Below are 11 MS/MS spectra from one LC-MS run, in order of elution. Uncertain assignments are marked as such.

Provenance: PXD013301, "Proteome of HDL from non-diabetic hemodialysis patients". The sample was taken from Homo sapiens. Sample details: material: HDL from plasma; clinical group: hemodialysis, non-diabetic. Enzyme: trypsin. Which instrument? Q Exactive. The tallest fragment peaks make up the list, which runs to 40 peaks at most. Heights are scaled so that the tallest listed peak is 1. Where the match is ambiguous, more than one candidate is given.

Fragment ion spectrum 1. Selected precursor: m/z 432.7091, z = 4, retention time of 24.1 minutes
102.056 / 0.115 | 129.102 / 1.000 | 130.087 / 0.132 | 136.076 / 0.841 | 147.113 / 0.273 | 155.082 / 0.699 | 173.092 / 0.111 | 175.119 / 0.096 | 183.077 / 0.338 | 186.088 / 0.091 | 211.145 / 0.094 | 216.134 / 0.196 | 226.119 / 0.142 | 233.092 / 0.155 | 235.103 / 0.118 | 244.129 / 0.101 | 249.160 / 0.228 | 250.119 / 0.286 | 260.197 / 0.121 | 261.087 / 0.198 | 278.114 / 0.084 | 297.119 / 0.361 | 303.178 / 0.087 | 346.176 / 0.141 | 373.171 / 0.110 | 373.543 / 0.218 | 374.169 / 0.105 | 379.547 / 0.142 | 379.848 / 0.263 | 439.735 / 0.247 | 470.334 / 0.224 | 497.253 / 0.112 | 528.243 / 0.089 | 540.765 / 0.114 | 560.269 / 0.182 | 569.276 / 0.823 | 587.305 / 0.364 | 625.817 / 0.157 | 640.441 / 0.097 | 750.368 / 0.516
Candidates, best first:
* EANYIGSDKYFH(cam)AR | 0.55
Marked peaks: {"imm Y": 136.076, "y9++": 569.276, "y5": 750.368, "y4": 587.305, "b3-H2O": 297.119, "b2-H2O": 183.077, "int. NY-CO": 250.119, "y6++": 439.735, "int. DK-CO": 216.134, "y9-H2O++": 560.269, "y10++": 625.817, "a1": 102.056, "y8++": 540.765, "y7++": 497.253, "a2": 173.092, "int. IGSD": 373.171, "int. DK": 244.129, "y1": 175.119, "int. AN": 186.088, "int. NY": 278.114}

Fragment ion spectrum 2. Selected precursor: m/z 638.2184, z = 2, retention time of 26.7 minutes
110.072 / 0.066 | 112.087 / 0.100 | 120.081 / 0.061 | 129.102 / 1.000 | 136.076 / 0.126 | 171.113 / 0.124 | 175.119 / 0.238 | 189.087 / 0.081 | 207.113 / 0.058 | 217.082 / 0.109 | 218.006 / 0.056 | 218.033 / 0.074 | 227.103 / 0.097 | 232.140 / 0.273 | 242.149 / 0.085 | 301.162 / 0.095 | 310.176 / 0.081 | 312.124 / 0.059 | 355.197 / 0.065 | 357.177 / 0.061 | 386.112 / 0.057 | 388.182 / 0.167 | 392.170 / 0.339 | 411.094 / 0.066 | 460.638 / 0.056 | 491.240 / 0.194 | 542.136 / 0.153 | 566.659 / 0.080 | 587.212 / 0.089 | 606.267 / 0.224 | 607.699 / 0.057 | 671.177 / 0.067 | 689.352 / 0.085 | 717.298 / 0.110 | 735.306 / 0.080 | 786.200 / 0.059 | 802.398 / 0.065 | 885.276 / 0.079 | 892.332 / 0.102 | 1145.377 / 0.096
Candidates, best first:
* LGADMEDVC(cam)GR, carrying an iron(III) ion in place of three protons (+52.911 Da) at an undetermined site | 0.90
Marked peaks: {"y3": 392.170, "y2": 232.140, "y1": 175.119, "y5": 606.267, "y4": 491.240, "b2": 171.113, "y6-H2O": 717.298, "imm R-NH3": 112.087, "b3": 242.149, "y6": 735.306}

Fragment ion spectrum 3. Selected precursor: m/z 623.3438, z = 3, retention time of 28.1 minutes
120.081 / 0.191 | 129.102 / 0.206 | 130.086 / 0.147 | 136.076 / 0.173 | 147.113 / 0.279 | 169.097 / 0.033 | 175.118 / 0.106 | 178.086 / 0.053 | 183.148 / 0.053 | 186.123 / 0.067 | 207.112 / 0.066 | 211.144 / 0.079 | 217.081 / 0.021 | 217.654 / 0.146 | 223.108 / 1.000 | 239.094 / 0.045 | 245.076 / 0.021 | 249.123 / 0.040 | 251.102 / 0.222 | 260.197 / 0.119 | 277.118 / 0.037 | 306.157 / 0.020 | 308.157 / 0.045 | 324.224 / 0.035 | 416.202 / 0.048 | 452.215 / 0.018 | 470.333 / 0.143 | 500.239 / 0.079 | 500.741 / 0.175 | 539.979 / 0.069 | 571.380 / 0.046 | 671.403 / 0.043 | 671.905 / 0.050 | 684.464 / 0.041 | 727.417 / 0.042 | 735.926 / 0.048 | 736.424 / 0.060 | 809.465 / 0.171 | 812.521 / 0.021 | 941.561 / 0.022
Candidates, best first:
* SYFEKSK(cam)EQLTPLIK | 0.35
* SYFEK(cam)SKEQLTPLIK | 0.35
Positional isomers that this scan does not fully resolve.
Marked peaks (best match): {"a2": 223.108, "y1": 147.113, "b2": 251.102, "y1-H2O": 129.102, "imm F": 120.081, "imm Y": 136.076, "y13++": 809.465, "y1-NH3": 130.086, "y4": 470.333, "y2": 260.197, "int. PL": 211.144, "y13+++": 539.979, "y12++ isotope": 736.424, "int. PL-CO": 183.148, "y11++ isotope": 671.905, "y12++": 735.926, "y5": 571.380, "y11++": 671.403, "y12-NH3++": 727.417, "y6": 684.464, "int. FE-CO": 249.123, "int. FE": 277.118, "y8": 941.561, "y7": 812.521}

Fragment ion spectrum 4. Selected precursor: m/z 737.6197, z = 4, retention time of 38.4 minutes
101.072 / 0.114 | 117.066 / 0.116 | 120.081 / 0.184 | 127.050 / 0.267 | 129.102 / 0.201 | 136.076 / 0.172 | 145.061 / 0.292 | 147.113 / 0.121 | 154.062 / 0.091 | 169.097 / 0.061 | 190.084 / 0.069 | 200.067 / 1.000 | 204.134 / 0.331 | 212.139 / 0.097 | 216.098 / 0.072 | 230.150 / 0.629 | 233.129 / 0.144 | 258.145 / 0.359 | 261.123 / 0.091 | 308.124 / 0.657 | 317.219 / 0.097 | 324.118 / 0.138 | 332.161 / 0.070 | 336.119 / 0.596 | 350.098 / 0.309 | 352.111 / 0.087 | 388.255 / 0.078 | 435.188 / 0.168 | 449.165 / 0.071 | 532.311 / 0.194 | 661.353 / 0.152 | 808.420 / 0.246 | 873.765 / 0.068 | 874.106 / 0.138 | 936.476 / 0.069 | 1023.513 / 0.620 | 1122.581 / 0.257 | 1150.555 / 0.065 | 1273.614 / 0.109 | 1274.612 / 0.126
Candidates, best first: no peptide assigned

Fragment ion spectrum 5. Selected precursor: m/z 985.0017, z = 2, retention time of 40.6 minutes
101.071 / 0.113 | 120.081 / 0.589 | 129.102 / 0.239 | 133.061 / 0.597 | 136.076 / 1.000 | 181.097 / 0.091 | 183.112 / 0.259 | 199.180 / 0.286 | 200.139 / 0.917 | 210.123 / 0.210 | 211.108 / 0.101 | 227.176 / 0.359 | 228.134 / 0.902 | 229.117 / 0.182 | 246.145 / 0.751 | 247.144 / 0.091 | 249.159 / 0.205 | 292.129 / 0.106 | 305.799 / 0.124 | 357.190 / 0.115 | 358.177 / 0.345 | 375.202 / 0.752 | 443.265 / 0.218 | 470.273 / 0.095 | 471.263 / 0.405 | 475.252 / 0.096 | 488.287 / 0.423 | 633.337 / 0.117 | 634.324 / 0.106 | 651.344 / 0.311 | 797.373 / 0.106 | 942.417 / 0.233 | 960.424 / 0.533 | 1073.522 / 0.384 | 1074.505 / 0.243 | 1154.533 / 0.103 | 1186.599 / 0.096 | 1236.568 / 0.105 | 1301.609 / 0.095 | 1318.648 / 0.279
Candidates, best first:
* QVFLYPEKDEPTYILN | 0.90
Chemical formula: C93H137N19O28
Cleavages seen: 6 of 15
Peptide ends: one end was not made by the enzyme
Order taken from the database: Q1-V2, P6-I14
Marked peaks: {"imm Y": 136.076, "a2": 200.139, "b2": 228.134, "b3": 375.202, "y2": 246.145, "y1": 133.061, "imm F": 120.081, "b4": 488.287, "b4-NH3": 471.263, "int. IL": 227.176, "b3-NH3": 358.177, "b5": 651.344, "int. IL-CO": 199.180, "y11": 1318.648, "b2-H2O": 210.123, "y2-NH3": 229.117, "b5-H2O": 633.337, "b3-H2O": 357.190, "a1": 101.071, "b5-NH3": 634.324, "b13-NH3++": 797.373, "b2-NH3": 211.108, "int. PTYI": 475.252, "b4-H2O": 470.273, "int. VF": 247.144}

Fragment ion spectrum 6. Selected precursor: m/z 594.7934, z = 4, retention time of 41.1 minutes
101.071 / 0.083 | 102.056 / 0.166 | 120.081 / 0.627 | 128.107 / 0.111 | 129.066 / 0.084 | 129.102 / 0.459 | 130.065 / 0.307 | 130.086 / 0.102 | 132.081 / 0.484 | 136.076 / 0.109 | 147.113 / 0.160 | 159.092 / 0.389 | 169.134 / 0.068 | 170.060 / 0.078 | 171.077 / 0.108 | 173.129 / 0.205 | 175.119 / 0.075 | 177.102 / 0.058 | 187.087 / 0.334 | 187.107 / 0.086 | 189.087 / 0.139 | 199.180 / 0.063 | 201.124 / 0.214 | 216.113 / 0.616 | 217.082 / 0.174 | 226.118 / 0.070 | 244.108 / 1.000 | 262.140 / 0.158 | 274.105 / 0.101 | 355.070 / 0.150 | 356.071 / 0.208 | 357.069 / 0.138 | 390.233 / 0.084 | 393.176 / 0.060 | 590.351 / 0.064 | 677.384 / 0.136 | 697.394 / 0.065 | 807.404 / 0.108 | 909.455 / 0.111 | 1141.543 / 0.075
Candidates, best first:
* GWVTDGFSSLK(cam)DYWSTVKDK | 0.35
Marked peaks: {"b2": 244.108, "imm F": 120.081, "a2": 216.113, "y1-H2O": 129.102, "imm W": 159.092, "int. VT": 201.124, "int. VT-CO": 173.129, "int. TD": 217.082, "y1": 147.113, "y2": 262.140, "int. ST": 189.087, "y6": 677.384, "y15++": 909.455, "imm Y": 136.076, "int. ST-H2O": 171.077, "y13++": 807.404, "y1-NH3": 130.086, "int. TDG": 274.105, "y3-NH3++": 187.107, "y3": 390.233, "y9": 1141.543, "y5": 590.351}

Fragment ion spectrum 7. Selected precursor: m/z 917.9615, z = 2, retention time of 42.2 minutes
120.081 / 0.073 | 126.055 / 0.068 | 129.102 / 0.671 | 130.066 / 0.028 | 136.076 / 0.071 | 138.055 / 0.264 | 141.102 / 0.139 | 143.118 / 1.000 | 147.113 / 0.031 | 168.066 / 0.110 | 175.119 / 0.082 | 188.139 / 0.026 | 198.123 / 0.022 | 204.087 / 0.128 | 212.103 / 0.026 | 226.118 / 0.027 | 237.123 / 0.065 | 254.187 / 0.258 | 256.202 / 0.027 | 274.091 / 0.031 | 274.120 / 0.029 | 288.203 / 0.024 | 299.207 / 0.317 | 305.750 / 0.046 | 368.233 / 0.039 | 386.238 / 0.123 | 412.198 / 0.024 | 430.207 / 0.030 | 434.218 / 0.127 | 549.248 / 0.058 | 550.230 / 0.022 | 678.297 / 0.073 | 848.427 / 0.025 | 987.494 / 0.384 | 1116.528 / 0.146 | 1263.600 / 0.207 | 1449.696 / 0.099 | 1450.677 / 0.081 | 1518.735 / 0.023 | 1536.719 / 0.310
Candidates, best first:
* (cam)-LKSWFEPLVEDMQR | 0.45
* LK(cam)SWFEPLVEDMQR | 0.25
Positional isomers that this scan does not fully resolve.
Marked peaks (best match): {"a1": 143.118, "y8": 987.494, "b2": 299.207, "y12": 1536.719, "y10": 1263.600, "y9": 1116.528, "y3": 434.218, "b3": 386.238, "y11": 1449.696, "y1": 175.119, "imm F": 120.081, "y5": 678.297, "y4": 549.248, "b3-H2O": 368.233, "int. SW": 274.120, "b6": 848.427, "y12-H2O": 1518.735, "int. SWFE": 550.230}

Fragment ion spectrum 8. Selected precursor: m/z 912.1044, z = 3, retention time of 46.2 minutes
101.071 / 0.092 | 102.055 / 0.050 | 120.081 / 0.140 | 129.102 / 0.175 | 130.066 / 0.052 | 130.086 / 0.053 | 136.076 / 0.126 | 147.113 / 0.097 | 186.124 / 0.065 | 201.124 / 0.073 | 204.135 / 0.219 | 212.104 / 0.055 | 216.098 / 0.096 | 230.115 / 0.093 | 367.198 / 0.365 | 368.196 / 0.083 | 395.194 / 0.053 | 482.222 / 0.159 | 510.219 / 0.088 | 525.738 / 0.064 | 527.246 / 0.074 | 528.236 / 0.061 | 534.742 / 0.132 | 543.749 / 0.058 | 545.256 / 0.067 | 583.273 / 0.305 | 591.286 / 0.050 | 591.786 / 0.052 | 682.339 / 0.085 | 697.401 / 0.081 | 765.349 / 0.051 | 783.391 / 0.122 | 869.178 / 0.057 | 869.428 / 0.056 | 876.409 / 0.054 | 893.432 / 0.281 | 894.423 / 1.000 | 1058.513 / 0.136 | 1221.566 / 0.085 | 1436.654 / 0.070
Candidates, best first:
* (cam)-QAKEPC(cam)VESLVSQYFQTVTDYGK | 0.45
* QAK(cam)EPC(cam)VESLVSQYFQTVTDYGK | 0.15
* QAKEPC(cam)VE(cam)SLVSQYFQTVTDYGK | 0.05
* QAKE(cam)PC(cam)VESLVSQYFQTVTDYGK | 0.05
Positional isomers that this scan does not fully resolve.
Marked peaks (best match): {"y8-NH3": 894.423, "y3": 367.198, "y5": 583.273, "y8-H2O": 893.432, "y2": 204.135, "y1-H2O": 129.102, "y4": 482.222, "imm F": 120.081, "y9": 1058.513, "b9-H2O++": 534.742, "imm Y": 136.076, "y7": 783.391, "y1": 147.113, "int. SQ": 216.098, "int. QT": 230.115, "imm Q": 101.071, "y6": 682.339, "y10": 1221.566, "b3-NH3": 368.196, "int. SL": 201.124, "y12": 1436.654, "y2-H2O": 186.124, "b9++": 543.749, "int. QT-H2O": 212.104, "y1-NH3": 130.086, "b10-NH3++": 591.786, "imm E": 102.055, "b10-H2O++": 591.286}

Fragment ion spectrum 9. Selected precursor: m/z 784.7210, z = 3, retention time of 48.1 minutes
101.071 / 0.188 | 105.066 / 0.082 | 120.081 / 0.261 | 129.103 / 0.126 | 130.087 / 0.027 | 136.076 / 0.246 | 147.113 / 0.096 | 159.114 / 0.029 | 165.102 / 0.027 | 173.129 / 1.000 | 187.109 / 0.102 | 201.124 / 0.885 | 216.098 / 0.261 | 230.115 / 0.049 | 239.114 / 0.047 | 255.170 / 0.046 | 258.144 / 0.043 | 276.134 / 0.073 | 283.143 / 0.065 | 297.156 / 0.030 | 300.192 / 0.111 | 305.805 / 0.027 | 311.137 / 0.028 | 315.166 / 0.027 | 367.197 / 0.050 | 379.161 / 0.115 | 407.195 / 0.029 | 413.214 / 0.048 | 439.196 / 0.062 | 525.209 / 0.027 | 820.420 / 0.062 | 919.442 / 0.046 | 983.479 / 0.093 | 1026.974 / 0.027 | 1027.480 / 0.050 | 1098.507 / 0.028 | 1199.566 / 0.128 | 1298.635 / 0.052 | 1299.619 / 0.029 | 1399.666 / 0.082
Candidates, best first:
* SLVSQYFQTVTDYGKDLMEK | 0.99
Chemical formula: C105H162N24O35S
Cleavages seen: 11 of 19
Peptide ends: one end was not made by the enzyme
Order taken from the database: S1-L2, S4-Q5, Y6-Q8, G14-L17, M18-E19
Marked peaks: {"a2": 173.129, "b2": 201.124, "int. SQ": 216.098, "imm F": 120.081, "imm Y": 136.076, "imm Q": 101.071, "y10": 1199.566, "y1-H2O": 129.103, "int. SQY": 379.161, "b3": 300.192, "int. VS": 187.109, "y1": 147.113, "y8": 983.479, "y12": 1399.666, "int. FQ": 276.134, "int. YF-CO": 283.143, "y7": 820.420, "int. QYF": 439.196, "y11": 1298.635, "y17++ isotope": 1027.480, "int. QT": 230.115, "y15++": 919.442, "y2-H2O": 258.144, "int. VSQ-H2O": 297.156, "y3": 407.195, "int. VS-CO": 159.114, "int. YF": 311.137, "y9": 1098.507, "y1-NH3": 130.087, "int. VSQ": 315.166, "y17++": 1026.974}

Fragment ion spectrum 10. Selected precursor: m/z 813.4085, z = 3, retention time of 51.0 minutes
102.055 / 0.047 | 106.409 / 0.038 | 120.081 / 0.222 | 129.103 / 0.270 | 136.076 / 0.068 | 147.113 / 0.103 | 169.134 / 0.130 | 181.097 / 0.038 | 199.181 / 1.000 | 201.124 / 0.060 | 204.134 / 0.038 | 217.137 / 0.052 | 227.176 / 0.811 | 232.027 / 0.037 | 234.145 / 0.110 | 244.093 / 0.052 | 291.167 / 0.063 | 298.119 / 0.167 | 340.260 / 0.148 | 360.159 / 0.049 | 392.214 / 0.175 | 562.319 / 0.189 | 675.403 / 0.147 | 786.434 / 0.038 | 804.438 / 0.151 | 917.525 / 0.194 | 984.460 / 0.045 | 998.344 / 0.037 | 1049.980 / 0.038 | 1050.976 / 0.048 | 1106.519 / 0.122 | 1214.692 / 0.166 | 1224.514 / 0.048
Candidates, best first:
* ILLMDLNEEDPTVLELGITGSK with a potassium ion in place of a proton (+37.956 Da); the site is not settled | 0.90
Marked peaks: {"a2": 199.181, "b2": 227.176, "y1-H2O": 129.103, "y9": 917.525, "y6": 562.319, "y4": 392.214, "y12": 1214.692, "y8": 804.438, "b3": 340.260, "y7": 675.403, "y20++": 1106.519, "y2": 234.145, "y1": 147.113, "y3": 291.167, "int. TV": 201.124, "int. NE": 244.093, "b10": 1224.514, "imm E": 102.055, "y18++": 984.460, "y8-H2O": 786.434, "y19++": 1049.980}

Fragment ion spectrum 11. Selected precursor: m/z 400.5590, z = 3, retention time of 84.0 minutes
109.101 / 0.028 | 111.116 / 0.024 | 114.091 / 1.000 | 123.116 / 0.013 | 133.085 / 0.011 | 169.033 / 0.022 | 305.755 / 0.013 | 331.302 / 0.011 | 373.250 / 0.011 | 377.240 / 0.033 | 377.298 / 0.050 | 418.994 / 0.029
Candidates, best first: no reliable match